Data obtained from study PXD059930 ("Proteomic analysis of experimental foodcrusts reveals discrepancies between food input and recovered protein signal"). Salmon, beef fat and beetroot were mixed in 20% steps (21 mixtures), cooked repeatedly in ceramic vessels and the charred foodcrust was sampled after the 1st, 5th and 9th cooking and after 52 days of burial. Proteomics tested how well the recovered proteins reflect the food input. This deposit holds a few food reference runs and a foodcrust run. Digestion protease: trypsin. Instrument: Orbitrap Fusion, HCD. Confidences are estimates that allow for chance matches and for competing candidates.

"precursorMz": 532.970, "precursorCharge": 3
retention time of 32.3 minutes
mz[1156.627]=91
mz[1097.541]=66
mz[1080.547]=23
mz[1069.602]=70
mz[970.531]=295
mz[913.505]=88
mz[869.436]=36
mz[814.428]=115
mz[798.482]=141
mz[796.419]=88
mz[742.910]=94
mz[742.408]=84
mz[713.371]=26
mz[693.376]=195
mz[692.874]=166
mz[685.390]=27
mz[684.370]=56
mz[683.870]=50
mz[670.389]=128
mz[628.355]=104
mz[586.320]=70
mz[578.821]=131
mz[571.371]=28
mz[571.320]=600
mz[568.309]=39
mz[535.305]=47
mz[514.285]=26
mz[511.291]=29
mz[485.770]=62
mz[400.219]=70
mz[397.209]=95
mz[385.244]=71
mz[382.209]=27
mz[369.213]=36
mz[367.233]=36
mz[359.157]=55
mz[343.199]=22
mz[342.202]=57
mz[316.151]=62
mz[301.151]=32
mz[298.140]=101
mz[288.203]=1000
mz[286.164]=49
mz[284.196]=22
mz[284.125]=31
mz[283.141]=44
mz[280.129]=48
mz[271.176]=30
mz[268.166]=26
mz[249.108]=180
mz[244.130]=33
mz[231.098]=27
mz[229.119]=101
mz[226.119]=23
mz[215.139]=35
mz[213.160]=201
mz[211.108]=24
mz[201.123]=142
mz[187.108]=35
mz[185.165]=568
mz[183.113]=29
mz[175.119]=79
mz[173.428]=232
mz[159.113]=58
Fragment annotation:
  159.113 int VS-CO
  175.119 y1
  185.165 a2
  187.108 int VS
  201.123 int VE-CO
  211.108 int VE-H2O
  213.160 b2
  229.119 int VE
  244.130 int DK
  268.166 int VPA
  271.176 y2-NH3
  284.125 int PAD
  286.164 y5++
  288.203 y2
  298.140 int EVS-H2O
  301.151 int GDK
  316.151 int EVS
  342.202 b3
  343.199 int DKV
  359.157 int SVGD
  397.209 int PADI
  400.219 int VGDK
  485.770 y9++
  535.305 y10++
  571.320 y5
  578.821 y11++
  628.355 y12++
  670.389 y6
  683.870 y13-H2O++
  684.370 y13-H2O++ isotope
  692.874 y13++
  693.376 y13++ isotope
  742.408 y14++
  742.910 y14++ isotope
  798.482 y7
  913.505 y8
  970.531 y9
  1069.602 y10
  1156.627 y11
Peptide: IVEVSVGDKVPADIR (confidence 99%)
Mods: none; Molecular formula: C70H121N19O23; Theoretical neutral mass: 1595.8883 Da; Intensity explained: 79%; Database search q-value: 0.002; Termini: one end was not made by the enzyme